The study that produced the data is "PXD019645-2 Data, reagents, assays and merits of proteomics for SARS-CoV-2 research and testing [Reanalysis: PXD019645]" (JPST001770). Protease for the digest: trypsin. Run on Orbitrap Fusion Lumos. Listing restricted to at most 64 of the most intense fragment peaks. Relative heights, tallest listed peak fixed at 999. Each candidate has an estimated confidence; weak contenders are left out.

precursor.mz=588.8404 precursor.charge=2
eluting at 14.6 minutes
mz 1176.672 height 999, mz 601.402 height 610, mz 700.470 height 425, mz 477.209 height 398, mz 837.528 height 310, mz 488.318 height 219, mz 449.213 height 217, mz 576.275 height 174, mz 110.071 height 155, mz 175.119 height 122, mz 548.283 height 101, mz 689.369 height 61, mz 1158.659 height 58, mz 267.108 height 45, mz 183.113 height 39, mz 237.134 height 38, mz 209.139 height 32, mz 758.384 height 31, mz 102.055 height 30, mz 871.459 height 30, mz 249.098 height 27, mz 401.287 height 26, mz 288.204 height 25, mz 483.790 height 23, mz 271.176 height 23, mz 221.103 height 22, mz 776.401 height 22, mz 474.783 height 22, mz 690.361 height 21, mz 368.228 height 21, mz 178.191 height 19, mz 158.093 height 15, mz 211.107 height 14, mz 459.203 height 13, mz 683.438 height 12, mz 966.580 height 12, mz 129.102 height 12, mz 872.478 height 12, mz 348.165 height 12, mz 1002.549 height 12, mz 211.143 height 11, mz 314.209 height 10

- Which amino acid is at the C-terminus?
  R, arginine.

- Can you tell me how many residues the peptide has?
  Residue count: 10.

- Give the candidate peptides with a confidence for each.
  (pyro)-QVEHVLSLLR
Match confidence: 0.99

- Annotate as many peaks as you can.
  175.119 y1
288.204 y2
401.287 y3
488.318 y4
601.402 y5
700.470 y6
837.528 y7
966.580 y8
483.790 y8++
211.107 b2
477.209 b4
576.275 b5
689.369 b6
776.401 b7
1002.549 b9
158.093 y1-NH3
271.176 y2-NH3
683.438 y6-NH3
474.783 y8-H2O++
459.203 b4-H2O
758.384 b7-H2O
871.459 b8-H2O
183.113 a2
449.213 a4
548.283 a5
1176.672 precursor
209.139 int HV-CO
237.134 int HV
249.098 int EH-H2O
267.108 int EH
314.209 int LSL
102.055 immonium E
110.071 immonium H

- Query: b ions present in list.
  b2, b4, b5, b6, b7 and b9.

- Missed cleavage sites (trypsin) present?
  Count: 0.

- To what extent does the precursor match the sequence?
  The expected m/z is 588.8404, making the error 0.0 ppm.